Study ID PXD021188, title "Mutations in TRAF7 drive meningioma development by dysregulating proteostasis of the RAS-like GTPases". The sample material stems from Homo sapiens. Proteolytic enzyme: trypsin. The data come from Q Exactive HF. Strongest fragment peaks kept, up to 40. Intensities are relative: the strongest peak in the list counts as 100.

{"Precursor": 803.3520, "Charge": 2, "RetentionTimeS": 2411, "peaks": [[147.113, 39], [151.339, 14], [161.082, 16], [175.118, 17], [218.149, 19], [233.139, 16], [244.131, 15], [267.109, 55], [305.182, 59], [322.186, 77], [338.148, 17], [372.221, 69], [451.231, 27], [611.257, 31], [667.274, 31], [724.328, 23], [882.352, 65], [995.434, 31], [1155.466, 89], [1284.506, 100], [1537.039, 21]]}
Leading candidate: LAHEC(cam)LSQSC(cam)DSAK
Confidence: almost certain, 99%
Lower-ranked matches: none
PTMs: carbamidomethylation on C5 and carbamidomethylation on C10
Molecular formula: C63H104N20O25S2
Calculated monoisotopic mass: 1604.6923 Da
Bond coverage: 8 of 13
Protein: Mediator of RNA polymerase II transcription subunit 29 (MED29, Q9NX70)
Measured neutral mass: 1604.689 Da
Peak annotations: 147.113 y1 | 218.149 y2 | 267.109 internal-HE | 305.182 y3 | 322.186 b3 | 451.231 b4 | 611.257 b5 | 667.274 y6 | 882.352 y8 | 995.434 y9 | 1155.466 y10 | 1284.506 y11